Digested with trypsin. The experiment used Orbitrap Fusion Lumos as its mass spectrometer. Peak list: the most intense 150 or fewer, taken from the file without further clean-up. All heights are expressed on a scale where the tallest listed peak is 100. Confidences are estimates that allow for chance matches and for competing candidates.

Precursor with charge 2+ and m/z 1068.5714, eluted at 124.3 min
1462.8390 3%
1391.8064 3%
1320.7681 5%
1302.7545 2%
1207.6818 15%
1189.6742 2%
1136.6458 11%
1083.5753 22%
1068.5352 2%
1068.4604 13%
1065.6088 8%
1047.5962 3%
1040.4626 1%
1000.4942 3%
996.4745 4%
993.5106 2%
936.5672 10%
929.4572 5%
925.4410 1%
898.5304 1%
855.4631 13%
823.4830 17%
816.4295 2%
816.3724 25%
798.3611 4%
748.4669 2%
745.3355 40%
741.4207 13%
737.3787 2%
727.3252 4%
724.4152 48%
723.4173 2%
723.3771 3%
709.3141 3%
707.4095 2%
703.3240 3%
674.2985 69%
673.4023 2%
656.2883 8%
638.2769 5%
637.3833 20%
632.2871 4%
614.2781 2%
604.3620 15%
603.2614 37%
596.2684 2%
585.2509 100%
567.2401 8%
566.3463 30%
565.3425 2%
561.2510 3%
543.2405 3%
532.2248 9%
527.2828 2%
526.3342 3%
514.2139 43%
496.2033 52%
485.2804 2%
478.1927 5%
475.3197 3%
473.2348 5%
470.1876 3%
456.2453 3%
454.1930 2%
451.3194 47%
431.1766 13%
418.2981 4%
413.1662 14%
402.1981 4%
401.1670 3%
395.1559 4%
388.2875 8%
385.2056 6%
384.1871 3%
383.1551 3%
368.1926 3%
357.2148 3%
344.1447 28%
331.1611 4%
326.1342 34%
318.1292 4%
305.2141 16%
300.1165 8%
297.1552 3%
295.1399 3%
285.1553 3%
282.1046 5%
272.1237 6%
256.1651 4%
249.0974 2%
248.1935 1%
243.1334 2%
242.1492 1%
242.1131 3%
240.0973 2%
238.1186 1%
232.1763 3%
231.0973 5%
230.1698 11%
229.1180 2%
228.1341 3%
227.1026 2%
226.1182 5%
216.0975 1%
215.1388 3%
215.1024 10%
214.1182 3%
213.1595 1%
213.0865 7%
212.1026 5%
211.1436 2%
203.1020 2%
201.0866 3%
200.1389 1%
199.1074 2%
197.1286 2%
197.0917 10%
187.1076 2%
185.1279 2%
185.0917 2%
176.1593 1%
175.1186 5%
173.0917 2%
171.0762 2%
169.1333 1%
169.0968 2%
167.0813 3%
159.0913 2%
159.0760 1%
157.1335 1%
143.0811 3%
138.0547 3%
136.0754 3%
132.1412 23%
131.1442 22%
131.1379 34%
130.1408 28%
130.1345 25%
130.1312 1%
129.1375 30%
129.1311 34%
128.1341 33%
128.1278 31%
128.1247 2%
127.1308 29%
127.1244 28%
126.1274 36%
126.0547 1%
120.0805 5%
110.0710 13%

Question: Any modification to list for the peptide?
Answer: Yes, list acetylation on the N-terminus and a TMTpro tag on K19.

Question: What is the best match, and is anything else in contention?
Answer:
1. [Acetyl]-ATESTAAAAIAAELVSADK[TMTpro] (confidence 99%)

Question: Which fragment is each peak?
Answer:
ion	m/z
reporter	126.1274
reporter	127.1244
reporter	127.1308
reporter	128.1247
reporter	128.1278
reporter	128.1341
reporter	129.1311
reporter	129.1375
reporter	130.1312
reporter	130.1345
reporter	130.1408
reporter	131.1379
reporter	131.1442
reporter	132.1412
internal-AA	143.0811
internal-AI-CO	157.1335
internal-SA	159.0760
internal-TA	173.0917
internal-AI	185.1279
a2+	187.1076
b2-H2O+	197.0917
internal-AE	201.0866
internal-TE-CO	203.1020
internal-TE-H2O	213.0865
internal-LV	213.1595
internal-AAA	214.1182
b2+	215.1024
internal-EL-CO	215.1388
internal-TE	231.0973
internal-EL	243.1334
internal-AAI	256.1651
internal-AAE	272.1237
internal-AAAA	285.1553
internal-TES-H2O	300.1165
tag ion	305.2141
internal-TES	318.1292
b3-H2O+	326.1342
internal-STAA	331.1611
b3+	344.1447
internal-IAAE	385.2056
b4-H2O+	413.1662
b4+	431.1766
y1+	451.3194
b5-H2O+	514.2139
b5+	532.2248
y2+	566.3463
b6-H2O+	585.2509
b6+	603.2614
y3+	637.3833
b7-H2O+	656.2883
b7+	674.2985
y12-NH3++	723.4173
y4+	724.4152
b8-H2O+	727.3252
b8+	745.3355
b9-H2O+	798.3611
b9+	816.3724
y5+	823.4830
b10+	929.4572
y6+	936.5672
b11+	1000.4942
y7-H2O+	1047.5962
y7+	1065.6088
y8+	1136.6458
y9-H2O+	1189.6742
y9+	1207.6818
y10-H2O+	1302.7545
y10+	1320.7681
y11+	1391.8064
y12+	1462.8390